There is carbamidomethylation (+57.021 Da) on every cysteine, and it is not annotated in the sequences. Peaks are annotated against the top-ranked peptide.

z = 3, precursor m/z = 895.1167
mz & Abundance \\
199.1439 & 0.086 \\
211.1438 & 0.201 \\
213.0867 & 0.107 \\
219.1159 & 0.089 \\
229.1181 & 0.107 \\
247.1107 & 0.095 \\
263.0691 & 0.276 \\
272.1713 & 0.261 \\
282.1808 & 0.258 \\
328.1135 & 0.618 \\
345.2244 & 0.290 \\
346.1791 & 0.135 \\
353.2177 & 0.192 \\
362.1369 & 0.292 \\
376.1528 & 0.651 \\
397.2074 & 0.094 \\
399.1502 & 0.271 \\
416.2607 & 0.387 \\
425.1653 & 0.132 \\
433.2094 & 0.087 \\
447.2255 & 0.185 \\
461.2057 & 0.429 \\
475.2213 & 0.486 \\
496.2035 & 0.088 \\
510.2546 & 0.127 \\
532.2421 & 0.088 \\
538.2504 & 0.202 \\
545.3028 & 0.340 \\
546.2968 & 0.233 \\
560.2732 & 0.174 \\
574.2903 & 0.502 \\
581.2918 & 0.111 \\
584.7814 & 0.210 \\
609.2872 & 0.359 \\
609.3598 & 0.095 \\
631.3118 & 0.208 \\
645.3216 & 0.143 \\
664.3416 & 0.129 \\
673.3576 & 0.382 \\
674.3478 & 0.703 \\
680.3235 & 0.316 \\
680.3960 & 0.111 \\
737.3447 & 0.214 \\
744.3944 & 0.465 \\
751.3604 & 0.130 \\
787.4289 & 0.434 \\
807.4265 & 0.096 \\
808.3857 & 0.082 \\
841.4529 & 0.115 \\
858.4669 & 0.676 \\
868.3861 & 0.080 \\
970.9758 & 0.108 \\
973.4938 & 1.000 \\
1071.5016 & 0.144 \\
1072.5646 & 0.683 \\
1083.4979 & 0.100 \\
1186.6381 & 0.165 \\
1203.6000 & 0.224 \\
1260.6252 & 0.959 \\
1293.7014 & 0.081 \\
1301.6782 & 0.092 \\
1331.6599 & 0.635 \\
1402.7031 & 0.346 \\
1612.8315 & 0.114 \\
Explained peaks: internal VV = 199.1439; internal PL = 211.1438; internal PD = 213.0867; internal M[Oxidation]V-CO = 219.1159; b2 = 229.1181; internal M[Oxidation]V = 247.1107; internal DM[Oxidation] = 263.0691; internal PLA = 282.1808; internal PDD = 328.1135; y3 = 345.2244; internal M[Oxidation]VV = 346.1791; internal PLAA = 353.2177; internal DM[Oxidation]V = 362.1369; b3 = 376.1528; internal DPLA = 397.2074; internal APDD = 399.1502; y4 = 416.2607; internal PDDP = 425.1653; a4 = 447.2255; internal DM[Oxidation]VV = 461.2057; b4 = 475.2213; internal PDDPL = 538.2504; y5 = 545.3028; a5 = 546.2968; b5 = 574.2903; internal PDDPLA = 609.2872; b6-CH4SO = 609.3598; b6 = 673.3576; y6 = 674.3478; b7-CH4SO = 680.3960; b7 = 744.3944; y7 = 787.4289; b8 = 841.4529; y8 = 858.4669; y9 = 973.4938; b10 = 1071.5016; y10 = 1072.5646; y11 = 1203.6000; y12 = 1260.6252; y13 = 1331.6599; y14 = 1402.7031; y16 = 1612.8315
Likeliest peptide: IDM[Oxidation]VVVAPDDPLAAGMVDALEEAGIR (99%)
Modified residues: oxidation on M3
Calculated monoisotopic mass: 2682.3245 Da
Error: +1.4 ppm
Explained intensity: 82%
Bonds covered: 20 of 25
Protein: Phosphoribosylamine--glycine ligase (purD, A3DEU8)
Protein positions: 63-88
Stretches of unproven order: I1-D2, P11-L12, G24-R26

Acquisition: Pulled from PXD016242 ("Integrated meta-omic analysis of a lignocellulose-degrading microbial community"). Conditions of this sample: organism: SEM1b microbial consortium (Ruminiclostridium thermocellum, Coprothermobacter proteolyticus, Methanothermobacter thermautotrophicus and others); material: cells from culture; medium: spruce cellulose medium; time: 13 h. The protein sample was treated with trypsin for digestion. The fragmentation method was HCD, and the measurements were made on Q Exactive.